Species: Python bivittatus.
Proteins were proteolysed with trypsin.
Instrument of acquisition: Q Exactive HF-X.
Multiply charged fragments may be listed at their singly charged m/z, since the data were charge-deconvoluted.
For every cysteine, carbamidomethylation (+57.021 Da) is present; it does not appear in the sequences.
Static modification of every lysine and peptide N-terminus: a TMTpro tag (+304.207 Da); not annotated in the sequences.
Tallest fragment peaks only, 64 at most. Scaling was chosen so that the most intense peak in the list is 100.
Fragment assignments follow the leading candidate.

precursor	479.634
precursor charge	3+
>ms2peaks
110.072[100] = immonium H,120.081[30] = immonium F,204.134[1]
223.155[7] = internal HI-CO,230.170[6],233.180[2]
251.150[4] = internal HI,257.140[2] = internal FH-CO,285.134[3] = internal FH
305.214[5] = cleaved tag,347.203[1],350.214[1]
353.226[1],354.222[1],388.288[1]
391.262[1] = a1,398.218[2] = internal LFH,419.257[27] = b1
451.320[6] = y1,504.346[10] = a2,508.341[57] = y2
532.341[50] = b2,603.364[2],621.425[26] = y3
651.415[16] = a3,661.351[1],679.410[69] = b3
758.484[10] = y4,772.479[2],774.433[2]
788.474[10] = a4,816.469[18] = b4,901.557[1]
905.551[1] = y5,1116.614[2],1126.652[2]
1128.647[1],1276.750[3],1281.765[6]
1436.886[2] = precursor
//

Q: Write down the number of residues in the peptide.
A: 7 amino acid residues.

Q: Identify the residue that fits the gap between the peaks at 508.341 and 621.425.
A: The gap comes to 113.084. The residue that fits is leucine or isoleucine (L/I), residue mass 113.084.

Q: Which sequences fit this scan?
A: {"NLFHIGK": "confident"}

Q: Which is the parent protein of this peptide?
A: carnitine O-palmitoyltransferase (CPT1A, A0A9F2NW65), residues 760 to 766.

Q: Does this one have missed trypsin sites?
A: Zero missed sites.